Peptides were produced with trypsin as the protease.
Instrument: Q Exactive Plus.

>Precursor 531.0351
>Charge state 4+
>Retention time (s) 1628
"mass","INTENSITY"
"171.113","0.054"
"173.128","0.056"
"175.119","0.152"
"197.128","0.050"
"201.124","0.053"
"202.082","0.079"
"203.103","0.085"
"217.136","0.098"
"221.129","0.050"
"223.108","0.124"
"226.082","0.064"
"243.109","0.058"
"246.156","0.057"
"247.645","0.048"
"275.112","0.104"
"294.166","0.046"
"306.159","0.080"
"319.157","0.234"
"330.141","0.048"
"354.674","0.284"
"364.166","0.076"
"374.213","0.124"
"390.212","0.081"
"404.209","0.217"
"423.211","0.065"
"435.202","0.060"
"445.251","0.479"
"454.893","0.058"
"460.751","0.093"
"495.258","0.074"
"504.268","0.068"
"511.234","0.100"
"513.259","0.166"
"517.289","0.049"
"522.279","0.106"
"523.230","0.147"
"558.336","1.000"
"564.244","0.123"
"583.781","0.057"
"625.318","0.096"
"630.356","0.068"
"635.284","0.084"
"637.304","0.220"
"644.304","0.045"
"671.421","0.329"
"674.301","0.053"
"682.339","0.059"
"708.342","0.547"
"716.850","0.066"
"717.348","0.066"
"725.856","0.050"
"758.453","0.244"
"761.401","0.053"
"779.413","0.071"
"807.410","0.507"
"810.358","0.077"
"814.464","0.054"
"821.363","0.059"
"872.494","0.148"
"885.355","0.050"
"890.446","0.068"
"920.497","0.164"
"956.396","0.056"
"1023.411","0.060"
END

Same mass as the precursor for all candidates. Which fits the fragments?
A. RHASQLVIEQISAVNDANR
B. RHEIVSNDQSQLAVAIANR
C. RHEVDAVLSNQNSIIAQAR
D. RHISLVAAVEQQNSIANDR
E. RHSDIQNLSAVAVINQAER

Option C: RHEVDAVLSNQNSIIAQAR. The b and y ions that match come to 2 for A, 4 for B, 23 for C, 5 for D and 2 for E.

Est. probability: 99%
Peak labels:
175.12  y1
246.16  y2
374.21  y3
445.25  y4
558.34  y5
671.42  y6
758.45  y7
872.49  y8
294.17  b2
423.21  b3
522.28  b4
637.30  b5
319.16  b5++
708.34  b6
354.67  b6++
807.41  b7
404.21  b7++
920.50  b8
460.75  b8++
504.27  b9++
625.32  b11++
682.34  b12++
725.86  b13++
203.10  b3-H2O++
495.26  b9-H2O++
716.85  b13-H2O++
717.35  b13-NH3++
779.41  a7
171.11  internal AV
173.13  internal LS-CO
201.12  internal LS
202.08  internal SN
243.11  internal NQ
330.14  internal SNQ